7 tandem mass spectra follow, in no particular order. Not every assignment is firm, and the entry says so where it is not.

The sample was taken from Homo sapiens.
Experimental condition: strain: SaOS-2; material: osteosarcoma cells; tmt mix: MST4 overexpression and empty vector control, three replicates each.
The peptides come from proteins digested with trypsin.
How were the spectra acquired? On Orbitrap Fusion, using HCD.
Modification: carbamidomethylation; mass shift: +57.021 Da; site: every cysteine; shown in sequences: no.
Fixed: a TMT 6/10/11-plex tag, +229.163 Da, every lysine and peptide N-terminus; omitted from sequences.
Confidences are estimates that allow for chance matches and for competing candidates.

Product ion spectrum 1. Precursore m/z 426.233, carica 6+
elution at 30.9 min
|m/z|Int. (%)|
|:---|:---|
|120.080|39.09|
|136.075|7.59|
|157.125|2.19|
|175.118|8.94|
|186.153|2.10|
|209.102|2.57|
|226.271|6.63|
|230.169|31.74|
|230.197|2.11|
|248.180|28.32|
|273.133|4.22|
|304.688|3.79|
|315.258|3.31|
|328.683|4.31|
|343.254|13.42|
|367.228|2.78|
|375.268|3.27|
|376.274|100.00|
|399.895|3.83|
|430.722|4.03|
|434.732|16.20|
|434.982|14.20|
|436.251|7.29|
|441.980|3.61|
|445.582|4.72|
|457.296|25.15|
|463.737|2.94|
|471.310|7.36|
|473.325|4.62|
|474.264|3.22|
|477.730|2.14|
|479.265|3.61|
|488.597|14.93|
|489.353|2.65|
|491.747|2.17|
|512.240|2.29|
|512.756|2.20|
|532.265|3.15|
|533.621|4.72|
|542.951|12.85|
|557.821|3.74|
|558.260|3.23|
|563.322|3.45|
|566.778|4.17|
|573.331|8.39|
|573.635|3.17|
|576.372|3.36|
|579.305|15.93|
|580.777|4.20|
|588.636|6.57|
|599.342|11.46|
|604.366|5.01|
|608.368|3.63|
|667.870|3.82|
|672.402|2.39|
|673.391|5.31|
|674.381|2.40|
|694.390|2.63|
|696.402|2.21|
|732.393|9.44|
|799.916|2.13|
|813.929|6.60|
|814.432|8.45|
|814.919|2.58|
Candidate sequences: unidentified

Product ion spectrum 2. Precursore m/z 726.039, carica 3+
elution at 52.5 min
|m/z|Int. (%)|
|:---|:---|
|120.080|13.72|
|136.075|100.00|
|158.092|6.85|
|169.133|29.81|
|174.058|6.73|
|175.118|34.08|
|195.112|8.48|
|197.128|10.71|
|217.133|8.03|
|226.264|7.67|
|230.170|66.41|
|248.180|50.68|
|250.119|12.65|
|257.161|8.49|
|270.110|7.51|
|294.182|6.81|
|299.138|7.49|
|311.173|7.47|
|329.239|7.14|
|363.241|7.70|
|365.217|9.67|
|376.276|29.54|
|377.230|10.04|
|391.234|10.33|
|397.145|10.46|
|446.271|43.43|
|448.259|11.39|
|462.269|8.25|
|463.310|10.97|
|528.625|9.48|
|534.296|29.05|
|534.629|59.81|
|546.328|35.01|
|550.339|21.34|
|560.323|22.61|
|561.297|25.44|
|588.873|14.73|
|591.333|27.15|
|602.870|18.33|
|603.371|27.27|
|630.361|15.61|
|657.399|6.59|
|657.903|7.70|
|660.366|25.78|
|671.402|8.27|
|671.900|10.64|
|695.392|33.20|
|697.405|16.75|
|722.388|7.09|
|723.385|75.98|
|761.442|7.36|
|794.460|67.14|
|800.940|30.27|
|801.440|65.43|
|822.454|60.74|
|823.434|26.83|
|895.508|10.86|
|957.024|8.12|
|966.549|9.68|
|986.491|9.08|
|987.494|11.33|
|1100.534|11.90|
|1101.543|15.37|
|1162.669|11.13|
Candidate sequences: not identified

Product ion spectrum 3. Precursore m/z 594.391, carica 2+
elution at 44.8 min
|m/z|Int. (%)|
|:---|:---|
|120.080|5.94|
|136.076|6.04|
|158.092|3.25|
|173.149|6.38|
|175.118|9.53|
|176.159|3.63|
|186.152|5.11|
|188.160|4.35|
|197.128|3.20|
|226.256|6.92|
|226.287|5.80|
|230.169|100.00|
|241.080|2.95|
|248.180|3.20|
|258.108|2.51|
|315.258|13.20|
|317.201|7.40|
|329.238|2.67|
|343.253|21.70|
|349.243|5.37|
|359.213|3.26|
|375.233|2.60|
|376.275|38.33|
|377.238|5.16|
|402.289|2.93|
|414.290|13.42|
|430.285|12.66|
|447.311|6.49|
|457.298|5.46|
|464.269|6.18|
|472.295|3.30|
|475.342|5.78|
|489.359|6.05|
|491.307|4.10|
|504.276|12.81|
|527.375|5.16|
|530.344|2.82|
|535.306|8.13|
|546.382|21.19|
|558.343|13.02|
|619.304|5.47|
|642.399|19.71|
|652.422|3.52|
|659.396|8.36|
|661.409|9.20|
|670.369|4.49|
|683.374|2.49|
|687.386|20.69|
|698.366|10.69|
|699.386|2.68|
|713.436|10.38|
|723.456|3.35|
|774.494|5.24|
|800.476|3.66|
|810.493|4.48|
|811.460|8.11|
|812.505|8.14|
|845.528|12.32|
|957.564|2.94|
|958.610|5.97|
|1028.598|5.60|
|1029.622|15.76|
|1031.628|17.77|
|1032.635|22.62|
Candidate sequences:
1. EILGAVK (45%)
What each peak is:
  376.275 y1
  475.342 y2
  546.382 y3
  359.213 b1
  472.295 b2
  642.399 b4
  713.436 b5
  812.505 b6
  230.169 tag ion

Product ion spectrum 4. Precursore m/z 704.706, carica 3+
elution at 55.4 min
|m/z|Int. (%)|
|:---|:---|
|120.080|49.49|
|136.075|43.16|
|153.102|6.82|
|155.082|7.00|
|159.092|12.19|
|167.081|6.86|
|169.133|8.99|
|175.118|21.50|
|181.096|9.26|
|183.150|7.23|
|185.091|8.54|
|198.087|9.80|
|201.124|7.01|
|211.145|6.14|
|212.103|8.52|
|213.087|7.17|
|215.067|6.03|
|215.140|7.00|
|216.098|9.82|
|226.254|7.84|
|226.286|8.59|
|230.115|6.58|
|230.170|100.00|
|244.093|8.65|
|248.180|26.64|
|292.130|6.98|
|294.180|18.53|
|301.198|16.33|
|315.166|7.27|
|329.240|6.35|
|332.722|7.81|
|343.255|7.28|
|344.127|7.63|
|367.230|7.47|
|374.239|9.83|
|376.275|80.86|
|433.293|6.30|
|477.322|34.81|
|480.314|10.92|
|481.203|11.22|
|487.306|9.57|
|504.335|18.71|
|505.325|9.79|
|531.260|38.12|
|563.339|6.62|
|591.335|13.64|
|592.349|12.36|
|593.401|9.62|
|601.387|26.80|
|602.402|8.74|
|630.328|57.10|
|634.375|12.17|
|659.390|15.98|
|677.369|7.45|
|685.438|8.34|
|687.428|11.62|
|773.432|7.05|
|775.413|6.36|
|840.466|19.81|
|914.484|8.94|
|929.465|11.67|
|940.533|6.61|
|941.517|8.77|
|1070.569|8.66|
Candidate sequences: no reliable match

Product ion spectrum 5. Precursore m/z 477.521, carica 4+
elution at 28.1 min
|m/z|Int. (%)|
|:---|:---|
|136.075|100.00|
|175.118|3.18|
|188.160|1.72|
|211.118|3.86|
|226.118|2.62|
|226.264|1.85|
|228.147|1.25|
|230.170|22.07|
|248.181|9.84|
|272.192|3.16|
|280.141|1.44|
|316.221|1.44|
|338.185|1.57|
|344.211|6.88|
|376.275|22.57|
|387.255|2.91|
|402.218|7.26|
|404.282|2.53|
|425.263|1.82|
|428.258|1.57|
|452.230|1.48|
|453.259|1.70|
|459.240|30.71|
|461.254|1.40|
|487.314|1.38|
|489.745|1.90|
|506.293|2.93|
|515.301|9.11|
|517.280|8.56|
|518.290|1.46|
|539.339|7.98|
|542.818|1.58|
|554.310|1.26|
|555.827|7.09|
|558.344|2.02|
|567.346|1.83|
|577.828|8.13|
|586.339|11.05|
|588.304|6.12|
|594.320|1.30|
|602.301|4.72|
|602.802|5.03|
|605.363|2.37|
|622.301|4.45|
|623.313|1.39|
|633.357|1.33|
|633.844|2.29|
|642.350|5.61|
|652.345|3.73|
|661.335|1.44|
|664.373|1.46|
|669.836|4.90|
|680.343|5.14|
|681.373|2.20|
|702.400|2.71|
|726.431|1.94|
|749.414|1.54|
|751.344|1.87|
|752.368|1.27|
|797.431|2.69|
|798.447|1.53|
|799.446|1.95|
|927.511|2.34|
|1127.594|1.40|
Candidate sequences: unknown

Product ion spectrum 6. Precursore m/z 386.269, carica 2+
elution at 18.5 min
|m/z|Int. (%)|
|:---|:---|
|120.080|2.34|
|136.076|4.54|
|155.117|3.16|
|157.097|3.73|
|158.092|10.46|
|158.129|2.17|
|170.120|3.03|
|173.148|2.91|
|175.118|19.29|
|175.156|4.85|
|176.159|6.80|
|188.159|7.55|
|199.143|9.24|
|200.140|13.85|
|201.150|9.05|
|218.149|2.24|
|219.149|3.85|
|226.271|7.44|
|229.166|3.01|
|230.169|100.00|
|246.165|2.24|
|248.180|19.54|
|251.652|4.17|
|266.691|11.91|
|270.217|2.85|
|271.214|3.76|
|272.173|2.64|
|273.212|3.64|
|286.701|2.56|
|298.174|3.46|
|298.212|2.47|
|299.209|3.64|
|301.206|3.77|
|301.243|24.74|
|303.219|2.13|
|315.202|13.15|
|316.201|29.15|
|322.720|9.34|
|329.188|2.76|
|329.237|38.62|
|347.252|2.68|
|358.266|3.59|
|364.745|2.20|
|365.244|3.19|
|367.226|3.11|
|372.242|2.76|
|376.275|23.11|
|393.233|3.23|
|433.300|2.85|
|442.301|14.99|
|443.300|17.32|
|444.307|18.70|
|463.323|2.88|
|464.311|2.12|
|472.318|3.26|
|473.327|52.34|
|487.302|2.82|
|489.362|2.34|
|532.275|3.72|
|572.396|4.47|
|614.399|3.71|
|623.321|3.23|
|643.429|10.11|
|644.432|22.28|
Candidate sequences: no confident match

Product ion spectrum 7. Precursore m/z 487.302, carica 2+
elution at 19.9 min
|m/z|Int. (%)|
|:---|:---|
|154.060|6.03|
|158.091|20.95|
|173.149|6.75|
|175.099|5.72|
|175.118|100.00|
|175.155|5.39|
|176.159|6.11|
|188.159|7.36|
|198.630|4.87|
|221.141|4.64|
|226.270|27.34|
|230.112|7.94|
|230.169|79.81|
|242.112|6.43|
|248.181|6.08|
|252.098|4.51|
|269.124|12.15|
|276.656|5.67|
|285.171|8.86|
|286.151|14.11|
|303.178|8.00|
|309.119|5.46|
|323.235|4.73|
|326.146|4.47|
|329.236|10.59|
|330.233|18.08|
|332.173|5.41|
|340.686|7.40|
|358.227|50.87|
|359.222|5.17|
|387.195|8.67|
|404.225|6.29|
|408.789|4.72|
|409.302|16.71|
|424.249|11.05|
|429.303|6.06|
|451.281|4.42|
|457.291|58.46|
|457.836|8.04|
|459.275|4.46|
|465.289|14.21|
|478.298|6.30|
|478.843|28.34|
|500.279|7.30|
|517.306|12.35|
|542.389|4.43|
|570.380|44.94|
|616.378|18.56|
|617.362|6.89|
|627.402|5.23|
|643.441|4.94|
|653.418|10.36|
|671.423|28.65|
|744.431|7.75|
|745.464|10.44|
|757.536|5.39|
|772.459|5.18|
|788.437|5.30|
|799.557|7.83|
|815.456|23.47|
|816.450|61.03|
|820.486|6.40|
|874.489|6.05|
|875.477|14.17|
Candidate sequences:
1. VAGITGAR (55%)
What each peak is:
  175.118 y1
  303.178 y3
  404.225 y4
  517.306 y5
  329.236 b1
  457.291 b3
  570.380 b4
  671.423 b5
  158.091 y1-NH3
  286.151 y3-NH3
  387.195 y4-NH3
  500.279 y5-NH3
  653.418 b5-H2O
  429.303 a3
  478.298 p-H2O²⁺
  230.112 internal TGA
  230.169 tag ion